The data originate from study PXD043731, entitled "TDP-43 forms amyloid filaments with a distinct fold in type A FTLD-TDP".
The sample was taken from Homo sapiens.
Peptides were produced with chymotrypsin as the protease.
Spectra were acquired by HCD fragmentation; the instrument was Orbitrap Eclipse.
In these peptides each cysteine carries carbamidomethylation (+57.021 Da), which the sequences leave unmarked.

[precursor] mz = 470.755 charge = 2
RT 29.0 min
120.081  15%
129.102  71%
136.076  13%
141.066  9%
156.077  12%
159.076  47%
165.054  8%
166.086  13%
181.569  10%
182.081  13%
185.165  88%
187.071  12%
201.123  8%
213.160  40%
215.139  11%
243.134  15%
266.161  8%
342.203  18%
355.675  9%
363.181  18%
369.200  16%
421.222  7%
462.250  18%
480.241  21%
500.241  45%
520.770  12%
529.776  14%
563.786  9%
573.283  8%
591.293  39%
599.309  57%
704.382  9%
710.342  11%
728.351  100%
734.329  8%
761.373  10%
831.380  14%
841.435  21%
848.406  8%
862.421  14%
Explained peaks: 156.077 y1, 369.200 y3, 500.241 y4, 599.309 y5, 728.351 y6, 841.435 y7, 421.222 y7++, 213.160 b2, 342.203 b3, 710.342 y6-H2O, 355.675 y6-H2O++, 185.165 a2, 215.139 LE-CO internal, 243.134 LE internal
Top hit: VLEVMGRH
Est. probability: 99%
Mods: none
Chemical formula: C40H69N13O11S
Calculated mass: 939.4960 Da
Share of listed intensity explained: 51%
Bond coverage: 6 of 7
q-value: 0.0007
Termini: one end was not made by the enzyme
Order not shown by the fragments: G6-R7